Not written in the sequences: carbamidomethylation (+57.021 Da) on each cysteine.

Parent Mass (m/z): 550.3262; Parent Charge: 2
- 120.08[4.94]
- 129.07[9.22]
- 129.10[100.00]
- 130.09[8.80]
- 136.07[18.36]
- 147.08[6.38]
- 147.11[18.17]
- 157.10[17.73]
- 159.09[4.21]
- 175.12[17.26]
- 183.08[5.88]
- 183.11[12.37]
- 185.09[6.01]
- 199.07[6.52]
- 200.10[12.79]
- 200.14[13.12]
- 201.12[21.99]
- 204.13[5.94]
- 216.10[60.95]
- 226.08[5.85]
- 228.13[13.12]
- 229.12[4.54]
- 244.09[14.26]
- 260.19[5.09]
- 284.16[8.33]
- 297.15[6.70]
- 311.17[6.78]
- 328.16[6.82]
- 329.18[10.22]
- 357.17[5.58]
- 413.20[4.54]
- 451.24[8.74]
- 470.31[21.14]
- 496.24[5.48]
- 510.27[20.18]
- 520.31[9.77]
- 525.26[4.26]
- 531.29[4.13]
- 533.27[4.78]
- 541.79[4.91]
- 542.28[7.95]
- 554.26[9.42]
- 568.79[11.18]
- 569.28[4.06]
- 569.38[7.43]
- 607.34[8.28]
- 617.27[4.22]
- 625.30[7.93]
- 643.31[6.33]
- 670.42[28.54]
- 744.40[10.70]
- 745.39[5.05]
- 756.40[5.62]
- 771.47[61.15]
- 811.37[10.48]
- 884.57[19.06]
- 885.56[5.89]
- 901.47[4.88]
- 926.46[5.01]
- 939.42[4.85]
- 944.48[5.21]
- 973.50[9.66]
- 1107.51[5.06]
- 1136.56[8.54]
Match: TNITTVPVVR
Confidence in the match: very high, 99%
Backbone bonds with an ion: 6 of 9; Taxon: Caenorhabditis elegans; Measured neutral mass: 1098.638 Da; Order not fixed by the main ion series: T1-N2, P7-V9
Interpreted peaks: y7+ = 771.47; b2+ = 216.10; y6+ = 670.42; y4+ = 470.31; y1+ = 175.12; b3+ = 329.18; y5+ = 569.38; b3-H2O+ = 311.17; b2-NH3+ = 199.07; b4-NH3+ = 413.20

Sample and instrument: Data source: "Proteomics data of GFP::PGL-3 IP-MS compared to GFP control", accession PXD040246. The sample analysed here came from Caenorhabditis elegans. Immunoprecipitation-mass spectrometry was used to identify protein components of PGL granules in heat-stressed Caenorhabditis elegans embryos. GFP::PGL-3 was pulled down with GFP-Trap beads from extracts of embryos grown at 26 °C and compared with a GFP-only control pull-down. Recorded for this sample: material: embryos; treatment: heat stress (26 °C); extract: GFP-Trap immunoprecipitation. The digesting enzyme was trypsin. Spectra were recorded on Orbitrap Exploris 480 using HCD fragmentation.